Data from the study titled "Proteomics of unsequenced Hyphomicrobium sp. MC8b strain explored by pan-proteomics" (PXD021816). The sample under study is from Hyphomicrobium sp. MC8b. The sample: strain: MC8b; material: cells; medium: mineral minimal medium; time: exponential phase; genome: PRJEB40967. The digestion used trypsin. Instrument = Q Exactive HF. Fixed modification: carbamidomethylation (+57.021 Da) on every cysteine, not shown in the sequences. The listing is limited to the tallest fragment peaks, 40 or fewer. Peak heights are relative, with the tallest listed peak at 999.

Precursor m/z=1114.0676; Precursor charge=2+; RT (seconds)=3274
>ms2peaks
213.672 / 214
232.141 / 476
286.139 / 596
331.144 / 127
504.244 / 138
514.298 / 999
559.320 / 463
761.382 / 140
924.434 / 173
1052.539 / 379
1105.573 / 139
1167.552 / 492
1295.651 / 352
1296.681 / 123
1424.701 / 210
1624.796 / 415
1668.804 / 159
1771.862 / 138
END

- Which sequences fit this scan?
  VADVAFSLEKDKYSDVIDGR (prob. 99%)

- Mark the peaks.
  * 286.139 = b3
* 1167.552 = y10
* 232.141 = y2
* 559.320 = y5
* 1624.796 = y14
* 1052.539 = y9
* 1295.651 = y11
* 1424.701 = y12
* 924.434 = y8
* 1668.804 = b15
* 761.382 = y7
* 1105.573 = parent-NH3 2+
* 1771.862 = y15

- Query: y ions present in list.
  y2, y5, y7, y8, y9, y10, y11, y12, y14 and y15.

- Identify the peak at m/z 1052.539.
  The signal at m/z 1052.539 corresponds to y9, namely the last 9 residues (KYSDVIDGR), charge 1+.

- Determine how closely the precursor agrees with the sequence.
  +1.7 ppm, based on a calculated m/z of 1114.0657.

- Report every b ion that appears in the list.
  b3 and b15.